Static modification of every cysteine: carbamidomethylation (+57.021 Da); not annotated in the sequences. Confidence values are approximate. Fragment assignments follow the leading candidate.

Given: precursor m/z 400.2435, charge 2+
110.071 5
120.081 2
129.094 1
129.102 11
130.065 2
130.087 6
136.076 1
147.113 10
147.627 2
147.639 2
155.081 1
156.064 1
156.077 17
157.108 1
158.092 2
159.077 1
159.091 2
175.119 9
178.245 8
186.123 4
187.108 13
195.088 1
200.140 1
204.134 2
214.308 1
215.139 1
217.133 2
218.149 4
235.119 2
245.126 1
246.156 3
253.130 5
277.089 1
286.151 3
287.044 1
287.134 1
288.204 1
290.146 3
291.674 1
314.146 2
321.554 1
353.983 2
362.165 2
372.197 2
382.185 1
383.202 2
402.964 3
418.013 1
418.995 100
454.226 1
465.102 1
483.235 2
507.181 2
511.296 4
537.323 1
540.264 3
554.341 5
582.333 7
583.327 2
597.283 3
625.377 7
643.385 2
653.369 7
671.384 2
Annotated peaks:
147.113: y1
218.149: y2
511.296: b5
582.333: b6
291.674: b6++
653.369: b7
129.102: y1-H2O
130.087: y1-NH3
200.140: y2-H2O
554.341: a6
625.377: a7
ID: RPGSLAAK
Assignment confidence: fairly high, 95%
PTMs: none
Chemical formula: C34H62N12O10
Precursor mass error: +1.6 ppm
Matched intensity: 21%
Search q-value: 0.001
Observed mass: 798.472 Da
Residues the ladder does not order: R1-L5

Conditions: The sample was prepared from Moorella thermoacetica ATCC 39073. The enzyme used for digestion was trypsin. The spectra come from Orbitrap Fusion Lumos, and fragmentation was by HCD.